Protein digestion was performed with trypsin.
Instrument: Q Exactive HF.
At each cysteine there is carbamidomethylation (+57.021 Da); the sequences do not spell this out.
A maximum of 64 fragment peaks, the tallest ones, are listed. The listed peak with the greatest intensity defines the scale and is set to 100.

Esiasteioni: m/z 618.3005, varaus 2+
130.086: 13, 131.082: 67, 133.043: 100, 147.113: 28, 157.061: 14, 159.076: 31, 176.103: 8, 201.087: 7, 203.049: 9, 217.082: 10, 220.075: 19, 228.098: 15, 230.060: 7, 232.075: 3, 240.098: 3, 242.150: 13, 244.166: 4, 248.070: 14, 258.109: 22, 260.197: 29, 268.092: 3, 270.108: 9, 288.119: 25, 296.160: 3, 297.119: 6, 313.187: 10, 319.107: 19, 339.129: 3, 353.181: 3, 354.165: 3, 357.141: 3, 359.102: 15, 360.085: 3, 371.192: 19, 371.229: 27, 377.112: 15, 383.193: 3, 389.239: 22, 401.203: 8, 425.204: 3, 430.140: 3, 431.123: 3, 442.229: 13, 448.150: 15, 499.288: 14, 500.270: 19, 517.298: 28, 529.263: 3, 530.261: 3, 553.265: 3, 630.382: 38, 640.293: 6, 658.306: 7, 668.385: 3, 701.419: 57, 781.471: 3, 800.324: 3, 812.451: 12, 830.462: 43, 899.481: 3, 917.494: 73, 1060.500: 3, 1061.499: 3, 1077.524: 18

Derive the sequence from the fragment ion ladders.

Precursor m/z 618.3005, charge 2+, neutral mass 1234.586 Da.

y ladder as read from the C-terminus, with water plus a proton (19.018) as the base:
y1 147.113: +128.095 = K
y2 260.197: +113.084 = L/I
y3 389.239: +129.042 = E
y4 517.298: +128.059 = Q
y5 630.382: +113.084 = L/I
y6 701.419: +71.037 = A
y7 830.462: +129.043 = E
y8 917.494: +87.032 = S
y9 1077.524: +160.030 = C(+57.02)
MH+ - last y ion: 158.07 = maybe A + S, or G + T; order not shown

b ions in order from the N-terminus, measured from a proton (1.007):
b2 159.076: +158.069 = maybe A + S, or G + T; order not shown
b3 319.107: +160.031 = C(+57.02)

The steps fix <158.069>CSEALQELK, where a mass stands for residues that they leave open. I and L are not distinguished.

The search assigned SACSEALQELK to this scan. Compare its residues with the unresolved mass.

- SA: calculated 158.069, observed 158.069
Total: 1234.586 Da calculated, 1234.586 Da from the precursor.

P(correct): 99%
Explained peaks: 130.086 [y1-NH3] | 131.082 [a2] | 133.043 [imm C(cam)] | 147.113 [y1] | 159.076 [b2] | 201.087 [int(EA)] | 217.082 [int(SE)] | 220.075 [int(CS-CO)] | 230.060 [int(CS-H2O)] | 232.075 [int(AC)] | 240.098 [int(QE-H2O)] | 242.150 [int(LQ)] | 248.070 [int(CS)] | 258.109 [int(QE)] | 260.197 [y2] | 270.108 [int(SEA-H2O)] | 288.119 [int(SEA)] | 313.187 [int(ALQ)] | 319.107 [b3] | 353.181 [int(LQE-H2O)] | 359.102 [int(CSE-H2O)] | 371.192 [int(LQE)] | 371.229 [y3-H2O] | 377.112 [int(CSE)] | 389.239 [y3] | 401.203 [int(SEAL)] | 442.229 [int(EALQ)] | 448.150 [int(ACSE)] | 499.288 [y4-H2O] | 500.270 [y4-NH3] | 517.298 [y4] | 530.261 [y9-H2O^2+] | 630.382 [y5] | 701.419 [y6] | 812.451 [y7-H2O] | 830.462 [y7] | 899.481 [y8-H2O] | 917.494 [y8] | 1060.500 [y9-NH3] | 1061.499 [y9-NH3 13C] | 1077.524 [y9]